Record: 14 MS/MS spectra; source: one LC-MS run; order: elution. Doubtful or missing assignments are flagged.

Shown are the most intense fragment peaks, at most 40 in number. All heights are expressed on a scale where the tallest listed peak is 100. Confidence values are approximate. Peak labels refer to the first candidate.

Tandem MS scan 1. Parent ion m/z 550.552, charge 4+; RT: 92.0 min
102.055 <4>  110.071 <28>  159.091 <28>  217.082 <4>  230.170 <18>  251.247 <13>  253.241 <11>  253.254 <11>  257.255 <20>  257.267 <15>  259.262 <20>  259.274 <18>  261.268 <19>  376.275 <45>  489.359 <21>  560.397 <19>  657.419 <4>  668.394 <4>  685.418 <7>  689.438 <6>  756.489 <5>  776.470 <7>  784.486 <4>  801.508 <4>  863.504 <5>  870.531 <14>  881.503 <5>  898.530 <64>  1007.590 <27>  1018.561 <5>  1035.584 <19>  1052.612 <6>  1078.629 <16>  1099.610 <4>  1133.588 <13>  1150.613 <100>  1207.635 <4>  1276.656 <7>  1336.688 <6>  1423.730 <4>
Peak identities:
E immonium: 102.055
H immonium: 110.071
W immonium: 159.091
int. SE: 217.082
intact tag: 230.170
y1: 376.275
y2: 489.359
y3: 560.397
a4: 657.419
b4-NH3: 668.394
b4: 685.418
y4: 689.438
a5: 756.489
y5: 776.470
b5: 784.486
y6: 863.504
a6: 870.531
b6-NH3: 881.503
b6: 898.530
a7: 1007.590
b7-NH3: 1018.561
b7: 1035.584
b8-NH3: 1133.588
b8: 1150.613
b9: 1336.688
b10: 1423.730
Best candidate: [TMT6plex]-IRGEVNHDWSSEAIK[TMT6plex]
How sure: very high

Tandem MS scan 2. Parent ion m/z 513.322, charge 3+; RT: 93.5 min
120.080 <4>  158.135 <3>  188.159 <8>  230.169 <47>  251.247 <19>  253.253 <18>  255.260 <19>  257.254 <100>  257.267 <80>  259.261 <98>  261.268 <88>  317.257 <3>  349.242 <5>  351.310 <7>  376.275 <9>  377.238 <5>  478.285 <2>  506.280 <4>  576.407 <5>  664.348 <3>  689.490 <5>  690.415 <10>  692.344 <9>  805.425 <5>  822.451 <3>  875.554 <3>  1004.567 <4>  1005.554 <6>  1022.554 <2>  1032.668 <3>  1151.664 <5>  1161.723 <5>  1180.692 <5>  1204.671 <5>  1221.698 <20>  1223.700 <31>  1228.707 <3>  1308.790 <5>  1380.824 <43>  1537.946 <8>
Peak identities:
F immonium: 120.080
intact tag: 230.169
a1: 349.242
y1: 376.275
b1: 377.238
a2: 478.285
b2: 506.280
a4: 664.348
b4: 692.344
b5: 805.425
y6: 1161.723
precursor: 1537.946
Best candidate: [TMT6plex]-FEGELK[TMT6plex]K[TMT6plex]
How sure: high

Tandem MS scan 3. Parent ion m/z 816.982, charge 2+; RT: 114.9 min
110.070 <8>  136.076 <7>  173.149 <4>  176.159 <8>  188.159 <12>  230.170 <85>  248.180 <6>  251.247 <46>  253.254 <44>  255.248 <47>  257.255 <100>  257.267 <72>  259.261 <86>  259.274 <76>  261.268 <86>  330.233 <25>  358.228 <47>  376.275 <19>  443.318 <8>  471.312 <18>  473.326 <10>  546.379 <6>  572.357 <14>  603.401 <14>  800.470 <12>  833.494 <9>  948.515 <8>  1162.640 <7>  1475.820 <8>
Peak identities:
intact tag: 230.170
a1: 330.233
b1: 358.228
y1: 376.275
a2: 443.318
b2: 471.312
y3: 546.379
b3: 572.357
y4: 603.401
b5: 800.470
y6: 833.494
y7: 948.515
y9: 1162.640
Best candidate: [TMT6plex]-QITIDTEGGLK[TMT6plex]
How sure: very high

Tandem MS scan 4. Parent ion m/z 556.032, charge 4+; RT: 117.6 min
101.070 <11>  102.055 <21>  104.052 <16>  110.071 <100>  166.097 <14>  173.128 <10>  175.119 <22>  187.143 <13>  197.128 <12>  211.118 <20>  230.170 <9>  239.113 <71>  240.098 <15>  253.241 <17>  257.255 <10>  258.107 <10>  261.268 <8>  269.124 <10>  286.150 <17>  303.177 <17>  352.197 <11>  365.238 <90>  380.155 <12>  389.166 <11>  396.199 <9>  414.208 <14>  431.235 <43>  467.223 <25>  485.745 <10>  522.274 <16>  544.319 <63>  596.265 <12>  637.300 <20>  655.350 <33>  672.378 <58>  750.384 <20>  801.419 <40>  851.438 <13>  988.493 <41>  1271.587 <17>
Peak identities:
Q immonium: 101.070
E immonium: 102.055
M immonium: 104.052
H immonium: 110.071
y1: 175.119
intact tag: 230.170
int. EQ-H2O: 240.098
int. EQ: 258.107
y2-NH3: 286.150
y2: 303.177
y3-NH3: 414.208
y3: 431.235
b6-H2O 2+: 485.745
y4: 544.319
y5-NH3: 655.350
y5: 672.378
y6: 801.419
b6: 988.493
Best candidate: [TMT6plex]-HTIDEYMTSLEQLQQR
How sure: high

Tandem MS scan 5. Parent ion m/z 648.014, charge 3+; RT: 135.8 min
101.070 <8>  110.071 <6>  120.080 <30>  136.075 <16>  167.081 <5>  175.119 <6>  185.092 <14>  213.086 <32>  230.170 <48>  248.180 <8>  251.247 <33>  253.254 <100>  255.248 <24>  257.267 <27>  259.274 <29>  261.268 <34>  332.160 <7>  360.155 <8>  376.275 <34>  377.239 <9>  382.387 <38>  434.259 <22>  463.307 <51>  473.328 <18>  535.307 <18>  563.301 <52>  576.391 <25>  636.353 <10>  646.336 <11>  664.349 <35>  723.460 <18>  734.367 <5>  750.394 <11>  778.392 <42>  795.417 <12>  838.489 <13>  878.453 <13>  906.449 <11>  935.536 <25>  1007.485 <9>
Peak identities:
Q immonium: 101.070
F immonium: 120.080
int. PD-CO: 185.092
int. PD: 213.086
intact tag: 230.170
int. PDF: 360.155
y1: 376.275
b1: 377.239
b2: 434.259
y2: 463.307
a3: 535.307
b3: 563.301
y3: 576.391
a4: 636.353
b4-H2O: 646.336
b4: 664.349
y4: 723.460
a5: 750.394
b5: 778.392
y5: 838.489
a6: 878.453
b6: 906.449
y6: 935.536
Best candidate: [TMT6plex]-FGETNQTPDFLSK[TMT6plex]
How sure: very high

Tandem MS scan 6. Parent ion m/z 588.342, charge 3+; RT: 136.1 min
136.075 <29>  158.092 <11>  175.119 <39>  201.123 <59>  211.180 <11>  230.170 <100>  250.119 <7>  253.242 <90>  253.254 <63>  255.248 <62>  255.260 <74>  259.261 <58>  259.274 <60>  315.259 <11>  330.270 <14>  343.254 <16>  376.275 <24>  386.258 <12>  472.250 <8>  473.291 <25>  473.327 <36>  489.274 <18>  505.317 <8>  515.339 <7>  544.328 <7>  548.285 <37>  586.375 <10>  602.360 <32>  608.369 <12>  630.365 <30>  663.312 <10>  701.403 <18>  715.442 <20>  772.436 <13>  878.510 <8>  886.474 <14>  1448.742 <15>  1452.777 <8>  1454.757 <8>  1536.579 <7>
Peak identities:
y1-NH3: 158.092
y1: 175.119
intact tag: 230.170
a1: 315.259
b1: 343.254
b3: 515.339
y4: 548.285
b7 2+: 608.369
b4: 630.365
y5: 663.312
Best candidate: [TMT6plex]-ITADLK[TMT6plex]DIMER
How sure: very high

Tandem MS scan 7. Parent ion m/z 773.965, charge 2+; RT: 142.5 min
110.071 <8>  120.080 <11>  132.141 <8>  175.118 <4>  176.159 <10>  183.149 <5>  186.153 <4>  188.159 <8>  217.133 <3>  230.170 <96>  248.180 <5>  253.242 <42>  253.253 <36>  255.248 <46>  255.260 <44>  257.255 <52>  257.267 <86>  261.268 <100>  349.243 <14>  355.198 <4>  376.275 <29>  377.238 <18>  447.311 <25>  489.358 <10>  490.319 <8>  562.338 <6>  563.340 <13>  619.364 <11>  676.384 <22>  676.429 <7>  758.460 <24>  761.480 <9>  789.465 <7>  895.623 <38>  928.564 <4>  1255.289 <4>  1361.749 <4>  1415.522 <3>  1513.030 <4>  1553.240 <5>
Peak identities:
F immonium: 120.080
intact tag: 230.170
a1: 349.243
y1: 376.275
b1: 377.238
y2: 489.358
b2: 490.319
b3: 619.364
b4: 676.384
y5: 758.460
b5: 789.465
y7: 928.564
Best candidate: [TMT6plex]-FIEGIPGDIK[TMT6plex]
How sure: low
Alternative assignments: [TMT6plex]-FIEGIPGDLK[TMT6plex] (low)

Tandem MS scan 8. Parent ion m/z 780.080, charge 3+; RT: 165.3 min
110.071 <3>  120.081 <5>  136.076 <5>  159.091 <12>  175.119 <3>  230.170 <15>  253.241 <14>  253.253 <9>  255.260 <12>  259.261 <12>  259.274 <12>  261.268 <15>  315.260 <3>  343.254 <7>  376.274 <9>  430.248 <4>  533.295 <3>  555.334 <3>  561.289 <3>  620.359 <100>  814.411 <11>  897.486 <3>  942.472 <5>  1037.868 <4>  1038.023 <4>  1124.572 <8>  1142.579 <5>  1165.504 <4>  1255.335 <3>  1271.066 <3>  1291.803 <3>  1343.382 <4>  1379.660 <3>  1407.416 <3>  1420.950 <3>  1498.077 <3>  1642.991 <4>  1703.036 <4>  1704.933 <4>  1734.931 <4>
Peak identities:
Y immonium: 136.076
W immonium: 159.091
intact tag: 230.170
a1: 315.260
b1: 343.254
y1: 376.274
b3: 555.334
b6: 814.411
y5: 897.486
b7: 942.472
b9-H2O: 1124.572
b9: 1142.579
Best candidate: [TMT6plex]-IPDSGDQLSWLYQETK[TMT6plex]
How sure: high

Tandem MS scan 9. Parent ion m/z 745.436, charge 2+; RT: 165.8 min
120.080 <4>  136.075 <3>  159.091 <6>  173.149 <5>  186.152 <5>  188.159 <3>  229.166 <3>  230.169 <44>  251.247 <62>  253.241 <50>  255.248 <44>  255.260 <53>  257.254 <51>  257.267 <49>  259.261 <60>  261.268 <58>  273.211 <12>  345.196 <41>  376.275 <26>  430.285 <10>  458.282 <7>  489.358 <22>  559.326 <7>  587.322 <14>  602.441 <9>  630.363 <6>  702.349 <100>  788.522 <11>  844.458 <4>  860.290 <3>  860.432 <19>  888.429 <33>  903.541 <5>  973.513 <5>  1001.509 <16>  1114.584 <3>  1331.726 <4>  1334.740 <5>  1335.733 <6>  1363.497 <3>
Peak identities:
W immonium: 159.091
intact tag: 230.169
b1: 345.196
y1: 376.275
a2: 430.285
b2: 458.282
y2: 489.358
a3: 559.326
b3: 587.322
y3: 602.441
b4: 702.349
y4: 788.522
a5: 860.432
b5: 888.429
y5: 903.541
a6: 973.513
b6: 1001.509
b7: 1114.584
Best candidate: [TMT6plex]-DLEDWLIK[TMT6plex]
How sure: very high

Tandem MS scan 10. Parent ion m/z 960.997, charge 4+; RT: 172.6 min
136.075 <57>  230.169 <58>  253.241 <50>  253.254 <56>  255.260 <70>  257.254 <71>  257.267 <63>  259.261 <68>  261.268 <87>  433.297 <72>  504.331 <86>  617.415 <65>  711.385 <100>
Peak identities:
Y immonium: 136.075
intact tag: 230.169
y2: 433.297
y3: 504.331
y4: 617.415
b8 2+: 711.385
Best candidate: [TMT6plex]-K[TMT6plex]SELFQDDLYPDTAGDTPAVTADEWLAGK[TMT6plex]
How sure: low

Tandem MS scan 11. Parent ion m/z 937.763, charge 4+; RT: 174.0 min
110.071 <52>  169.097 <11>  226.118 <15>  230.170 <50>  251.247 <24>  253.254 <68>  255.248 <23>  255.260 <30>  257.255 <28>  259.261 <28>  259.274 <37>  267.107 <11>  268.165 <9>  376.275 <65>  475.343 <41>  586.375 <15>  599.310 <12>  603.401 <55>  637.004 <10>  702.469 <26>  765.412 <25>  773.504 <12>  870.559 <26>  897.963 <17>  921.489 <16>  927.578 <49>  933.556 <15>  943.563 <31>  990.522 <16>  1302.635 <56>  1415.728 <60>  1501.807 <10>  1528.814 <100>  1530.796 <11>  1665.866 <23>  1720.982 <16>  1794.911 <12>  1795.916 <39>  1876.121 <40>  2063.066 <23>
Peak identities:
H immonium: 110.071
int. PA: 169.097
int. GPA: 226.118
intact tag: 230.170
int. HE: 267.107
int. LGP: 268.165
y1: 376.275
y2: 475.343
y3-NH3: 586.375
y3: 603.401
y4: 702.469
y5: 773.504
y6: 870.559
b13 2+: 897.963
y7: 927.578
b9: 1302.635
b10: 1415.728
b11: 1528.814
b12: 1665.866
b13: 1794.911
b16-NH3: 2063.066
Best candidate: [TMT6plex]-STDRNEQIELLHELATIADTNNLGPAVQVK[TMT6plex]
How sure: high

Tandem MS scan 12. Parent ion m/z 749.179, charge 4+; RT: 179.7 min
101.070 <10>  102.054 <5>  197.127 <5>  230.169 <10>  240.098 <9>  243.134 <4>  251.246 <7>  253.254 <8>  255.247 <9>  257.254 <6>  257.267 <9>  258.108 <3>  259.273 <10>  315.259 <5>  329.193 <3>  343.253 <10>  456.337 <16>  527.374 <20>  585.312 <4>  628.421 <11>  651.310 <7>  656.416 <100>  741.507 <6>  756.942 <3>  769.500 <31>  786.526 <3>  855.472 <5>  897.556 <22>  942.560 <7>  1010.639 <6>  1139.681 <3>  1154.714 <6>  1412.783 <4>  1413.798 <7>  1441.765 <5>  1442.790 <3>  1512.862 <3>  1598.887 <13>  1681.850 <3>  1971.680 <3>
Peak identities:
Q immonium: 101.070
E immonium: 102.054
intact tag: 230.169
int. EQ-H2O: 240.098
int. EI: 243.134
int. EQ: 258.108
a1: 315.259
y3: 329.193
b1: 343.253
b2: 456.337
b3: 527.374
y5: 585.312
a4: 628.421
b4: 656.416
a5: 741.507
b5: 769.500
y13-NH3 2+: 855.472
b6: 897.556
y6: 942.560
b7: 1010.639
b8: 1139.681
y8: 1154.714
y12: 1598.887
Best candidate: [TMT6plex]-LIAEIQLEQQSVEELVK[TMT6plex]QQGPR
How sure: very high

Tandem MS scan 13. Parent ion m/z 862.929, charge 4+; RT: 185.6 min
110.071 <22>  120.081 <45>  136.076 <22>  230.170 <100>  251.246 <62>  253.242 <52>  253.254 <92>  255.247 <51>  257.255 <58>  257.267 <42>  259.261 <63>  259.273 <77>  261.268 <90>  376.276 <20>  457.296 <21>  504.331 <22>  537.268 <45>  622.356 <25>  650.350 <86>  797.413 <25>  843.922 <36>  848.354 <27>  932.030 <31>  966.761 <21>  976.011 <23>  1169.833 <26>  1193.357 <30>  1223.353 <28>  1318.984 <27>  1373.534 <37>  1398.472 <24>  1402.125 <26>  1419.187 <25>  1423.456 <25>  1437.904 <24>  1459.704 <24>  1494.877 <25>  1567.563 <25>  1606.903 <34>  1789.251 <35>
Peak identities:
F immonium: 120.081
Y immonium: 136.076
intact tag: 230.170
y1: 376.276
y2: 504.331
b2: 537.268
a3: 622.356
b3: 650.350
b4: 797.413
y11 2+: 932.030
Best candidate: [TMT6plex]-FC[Carbamidomethyl]LFDDDDDVDPYEILK[TMT6plex]QEEQK[TMT6plex]
How sure: high

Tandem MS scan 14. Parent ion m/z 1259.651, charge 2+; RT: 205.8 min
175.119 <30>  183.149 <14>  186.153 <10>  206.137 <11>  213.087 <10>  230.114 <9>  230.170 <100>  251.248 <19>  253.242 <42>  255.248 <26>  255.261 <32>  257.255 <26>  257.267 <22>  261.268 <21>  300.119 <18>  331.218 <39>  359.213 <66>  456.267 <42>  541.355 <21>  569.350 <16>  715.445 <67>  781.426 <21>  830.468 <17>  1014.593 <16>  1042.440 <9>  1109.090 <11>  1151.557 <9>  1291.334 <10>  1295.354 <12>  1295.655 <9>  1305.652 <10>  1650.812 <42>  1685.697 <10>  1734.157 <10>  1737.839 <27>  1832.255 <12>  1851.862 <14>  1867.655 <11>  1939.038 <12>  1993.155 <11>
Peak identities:
y1: 175.119
int. PD: 213.087
int. TGA: 230.114
intact tag: 230.170
int. PDS: 300.119
a1: 331.218
b1: 359.213
b2: 456.267
a3: 541.355
b3: 569.350
y7: 715.445
b5: 781.426
y8: 830.468
y10: 1014.593
y12: 1305.652
y15: 1650.812
y16: 1737.839
Best candidate: [TMT6plex]-EPLPDSPFTC[Carbamidomethyl]MALDVTGALVR
How sure: very high

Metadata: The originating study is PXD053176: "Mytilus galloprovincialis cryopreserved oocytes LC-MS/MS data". The sample under study is from Mytilus galloprovincialis. Experimental condition: material: oocytes; multiplexed conditions: seawater control, DMSO 1.5 M, ethylene glycol 1.5 M, each cryoprotectant with flash freezing or monitored slow freezing; fraction: 5. The peptides result from digestion with trypsin. Instrument = LTQ Orbitrap Elite.